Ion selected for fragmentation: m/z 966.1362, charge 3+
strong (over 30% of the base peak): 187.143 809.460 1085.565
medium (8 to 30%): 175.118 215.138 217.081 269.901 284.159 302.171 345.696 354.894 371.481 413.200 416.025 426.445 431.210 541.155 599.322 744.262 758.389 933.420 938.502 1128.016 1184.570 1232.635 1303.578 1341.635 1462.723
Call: TISEVLDM(ox)SIEEATEFFEPISSIHR
Estimated confidence: 90%
Elemental formula: C127H198N30O45S
Mass error: +0.7 ppm
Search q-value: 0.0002
From protein: UvrABC system protein A (uvrA, A0QYW4)
Residues: 794-818
Organism: Mycolicibacterium smegmatis
Observed mass: 2895.387 Da
Order taken from the database: T1-I2, V5-D7, M8-A13, T14-E15, P19-I20, S21-H24
Identified fragments: y1 at 175.118; a2 at 187.143; b2 at 215.138; internal SE at 217.081; b3-H2O at 284.159; b3 at 302.171; b4-H2O at 413.200; b4 at 431.210; y5 at 599.322; b7 at 758.389; y7 at 809.460; y8 at 938.502; y9 at 1085.565; y10 at 1232.635; y23^2+ at 1341.635; y12 at 1462.723

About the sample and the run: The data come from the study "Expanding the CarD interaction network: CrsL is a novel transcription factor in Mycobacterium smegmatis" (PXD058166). Sample species: Mycolicibacterium smegmatis. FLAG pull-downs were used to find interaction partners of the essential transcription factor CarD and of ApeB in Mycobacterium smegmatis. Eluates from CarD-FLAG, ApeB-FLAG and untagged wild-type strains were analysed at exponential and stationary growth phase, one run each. Experimental condition: material: cells; genotype: CarD-FLAG; treatment: anhydrotetracycline induction; dose: 1 ng/mL anhydrotetracycline; time: exponential phase (6 h); medium: Middlebrook 7H9 with 0.2% glycerol and 0.05% Tween 80; extract: anti-FLAG immunoprecipitation eluate. Enzyme: trypsin. Run on Orbitrap Fusion Lumos, fragmented with HCD.